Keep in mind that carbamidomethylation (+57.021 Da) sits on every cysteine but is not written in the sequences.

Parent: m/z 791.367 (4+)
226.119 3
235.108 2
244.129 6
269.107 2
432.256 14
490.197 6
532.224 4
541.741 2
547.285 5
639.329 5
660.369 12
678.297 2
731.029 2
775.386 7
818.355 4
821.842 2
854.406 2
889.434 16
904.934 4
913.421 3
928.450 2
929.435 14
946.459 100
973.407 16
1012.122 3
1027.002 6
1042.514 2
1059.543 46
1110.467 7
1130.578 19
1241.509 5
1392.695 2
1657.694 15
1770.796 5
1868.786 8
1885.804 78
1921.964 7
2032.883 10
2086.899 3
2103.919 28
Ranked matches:
- KDMDSGTTHHMITSDLDFAIGNDIDREK: 0.99
Chemical formula: C131H208N38O49S2 | Intensity explained: 96% | Bonds covered: 19 of 27 | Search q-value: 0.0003 | Species: Nitrososphaera viennensis | Measured neutral mass: 3161.439 Da
Annotated peaks: 946.46: y8, 1885.80: b17, 1059.54: y9, 2103.92: b19, 1130.58: y10, 973.41: b9, 889.43: y7, 1657.69: b15, 929.44: y8-NH3, 432.26: y3, 660.37: y5, 2032.88: b18, 1868.79: b17-NH3, 775.39: y6, 1110.47: b10, 1921.96: y17, 1027.00: y18++, 490.20: b4, 244.13: b2, 1241.51: b11, 547.29: y4, 639.33: y11++, 1770.80: b16, 904.93: y16++, 2086.90: b19-NH3, 226.12: b2-H2O, 1012.12: y27+++, 928.45: y8-H2O, 1042.51: y9-NH3, 678.30: b18+++, 854.41: y15++, 269.11: internal HM, 1392.70: y12

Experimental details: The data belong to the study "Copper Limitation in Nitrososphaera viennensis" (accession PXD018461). The sample originates from Nitrososphaera viennensis EN76. The sample: strain: EN76; material: cells; treatment: copper limitation (TETA chelator); time: 13 days; extract: TRIzol protein extract. Enzymatic digestion was performed using trypsin. Data were collected on Q Exactive Plus. These are deconvoluted peaks, so an ion of higher charge, the precursor included, can appear at its 1+ m/z.